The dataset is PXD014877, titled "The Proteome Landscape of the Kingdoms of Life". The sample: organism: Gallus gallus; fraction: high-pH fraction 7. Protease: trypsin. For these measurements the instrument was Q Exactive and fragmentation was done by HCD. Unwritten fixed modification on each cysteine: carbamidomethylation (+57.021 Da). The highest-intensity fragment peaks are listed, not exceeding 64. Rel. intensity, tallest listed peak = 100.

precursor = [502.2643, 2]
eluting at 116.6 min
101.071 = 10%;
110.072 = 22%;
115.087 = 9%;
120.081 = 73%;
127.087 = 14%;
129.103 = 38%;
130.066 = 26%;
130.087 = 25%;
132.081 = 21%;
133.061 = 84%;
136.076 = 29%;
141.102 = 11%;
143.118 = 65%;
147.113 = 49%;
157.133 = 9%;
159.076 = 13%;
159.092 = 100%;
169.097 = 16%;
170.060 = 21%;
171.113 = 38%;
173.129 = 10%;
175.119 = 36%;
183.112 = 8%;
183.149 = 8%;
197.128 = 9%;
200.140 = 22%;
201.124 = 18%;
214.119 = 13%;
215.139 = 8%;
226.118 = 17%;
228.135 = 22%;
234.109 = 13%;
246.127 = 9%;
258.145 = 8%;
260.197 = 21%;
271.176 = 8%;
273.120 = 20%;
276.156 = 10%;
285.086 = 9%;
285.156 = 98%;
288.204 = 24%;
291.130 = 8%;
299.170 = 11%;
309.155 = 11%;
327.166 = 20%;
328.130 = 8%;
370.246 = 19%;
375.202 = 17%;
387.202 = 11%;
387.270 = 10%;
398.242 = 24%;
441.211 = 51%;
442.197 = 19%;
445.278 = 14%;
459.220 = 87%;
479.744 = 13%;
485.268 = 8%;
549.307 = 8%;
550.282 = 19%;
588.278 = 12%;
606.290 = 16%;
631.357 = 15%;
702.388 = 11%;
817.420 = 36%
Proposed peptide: AVNLFPAGTN - 0.99
Mods: none
Molecular formula: C45H70N12O14
Precursor mass error: +0.6 ppm
Intensity explained: 51%
Bonds covered: 7 of 9
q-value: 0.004
Precursor neutral mass: 1002.514 Da
Fragment ions:
101.071 = 10% = ?;
110.072 = 22% = ?;
115.087 = 9% = ?;
120.081 = 73% = immonium F;
127.087 = 14% = ?;
129.103 = 38% = ?;
130.066 = 26% = ?;
130.087 = 25% = ?;
132.081 = 21% = ?;
133.061 = 84% = y1;
136.076 = 29% = ?;
141.102 = 11% = int. PA-CO;
143.118 = 65% = a2;
147.113 = 49% = ?;
157.133 = 9% = ?;
159.076 = 13% = int. GT;
159.092 = 100% = ?;
169.097 = 16% = int. PA;
170.060 = 21% = ?;
171.113 = 38% = b2;
173.129 = 10% = ?;
175.119 = 36% = ?;
183.112 = 8% = ?;
183.149 = 8% = ?;
197.128 = 9% = ?;
200.140 = 22% = int. NL-CO;
201.124 = 18% = ?;
214.119 = 13% = int. VN;
215.139 = 8% = ?;
226.118 = 17% = int. PAG;
228.135 = 22% = int. NL;
234.109 = 13% = y2;
246.127 = 9% = ?;
258.145 = 8% = ?;
260.197 = 21% = ?;
271.176 = 8% = ?;
273.120 = 20% = y3-H2O;
276.156 = 10% = ?;
285.086 = 9% = ?;
285.156 = 98% = b3;
288.204 = 24% = ?;
291.130 = 8% = y3;
299.170 = 11% = ?;
309.155 = 11% = ?;
327.166 = 20% = int. PAGT;
328.130 = 8% = ?;
370.246 = 19% = a4;
375.202 = 17% = int. NLF;
387.202 = 11% = ?;
387.270 = 10% = ?;
398.242 = 24% = b4;
441.211 = 51% = y5-H2O;
442.197 = 19% = y5-NH3;
445.278 = 14% = ?;
459.220 = 87% = y5;
479.744 = 13% = ?;
485.268 = 8% = ?;
549.307 = 8% = ?;
550.282 = 19% = ?;
588.278 = 12% = y6-H2O;
606.290 = 16% = y6;
631.357 = 15% = ?;
702.388 = 11% = ?;
817.420 = 36% = ?